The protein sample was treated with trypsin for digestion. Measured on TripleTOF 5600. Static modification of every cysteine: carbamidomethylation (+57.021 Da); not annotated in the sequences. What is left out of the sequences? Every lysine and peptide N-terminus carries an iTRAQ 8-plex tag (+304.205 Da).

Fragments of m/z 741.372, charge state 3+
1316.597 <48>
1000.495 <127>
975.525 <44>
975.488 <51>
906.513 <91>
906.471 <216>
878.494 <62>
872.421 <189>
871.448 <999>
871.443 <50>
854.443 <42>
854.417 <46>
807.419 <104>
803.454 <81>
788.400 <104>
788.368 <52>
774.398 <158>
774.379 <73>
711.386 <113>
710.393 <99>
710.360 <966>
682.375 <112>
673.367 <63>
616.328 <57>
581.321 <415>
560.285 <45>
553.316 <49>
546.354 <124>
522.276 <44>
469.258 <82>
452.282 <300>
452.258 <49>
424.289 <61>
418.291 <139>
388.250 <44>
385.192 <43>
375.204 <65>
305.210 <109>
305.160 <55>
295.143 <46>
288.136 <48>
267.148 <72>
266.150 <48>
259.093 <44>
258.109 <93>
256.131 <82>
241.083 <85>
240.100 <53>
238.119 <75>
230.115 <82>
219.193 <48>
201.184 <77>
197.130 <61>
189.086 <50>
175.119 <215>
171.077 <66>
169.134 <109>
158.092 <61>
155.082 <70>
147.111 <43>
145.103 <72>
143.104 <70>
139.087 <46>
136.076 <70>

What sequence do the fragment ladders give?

Precursor: m/z 741.372; charge: 3+; neutral mass: 2221.094 Da.

y series from the C-terminal end, starting value H2O + H+ (19.018):
y1 175.119: +156.101 = R
y3 469.258: +294.139 = tentatively F + F
y4 616.328: +147.070 = F
y6 774.398: +158.070 = possibly A + S, or G + T
y7 871.448: +97.050 = P
y8 1000.495: +129.047 = E
From the last y ion to the intact peptide (MH+): 1221.61 = a gap of unknown composition

We read the b series from the N-terminus, starting from a proton (1.007):
b1 452.282: +451.275 = F with the terminal +304.21
b2 581.321: +129.039 = E
b3 710.360: +129.039 = E
b4 807.419: +97.059 = P
b5 906.471: +99.052 = V

From b 906.471, y 1000.495 and the neutral mass: 316.14 = possibly C(+57.02) + R

Partial sequence: FEEPV<316.14>EP<158.070>F<294.139>R.

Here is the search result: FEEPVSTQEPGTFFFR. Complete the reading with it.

The gap of 316.14 is STQ, calculated 316.138.
The gap of 158.070 is GT, calculated 158.069.
The gap of 294.139 is FF, calculated 294.137.
Calculated mass 2221.100 Da; observed 2221.094 Da.

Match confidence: 99%
Interpreted peaks:
155.082	int PG
158.092	y1-NH3
169.134	int PV-CO
171.077	int ST-H2O
175.119	y1
189.086	int ST
197.130	int PV
230.115	int TQ
238.119	int PGT-H2O
240.100	int QE-H2O
241.083	int EE-H2O
256.131	int PGT
258.109	int QE
259.093	int EE
267.148	int FF-CO
295.143	int FF
305.160	y2-NH3
424.289	a1
452.282	b1
469.258	y3
581.321	b2
616.328	y4
682.375	a3
710.360	b3
774.398	y6
807.419	b4
854.417	y7-NH3
871.448	y7
878.494	a5
906.471	b5
975.525	b6-H2O
1000.495	y8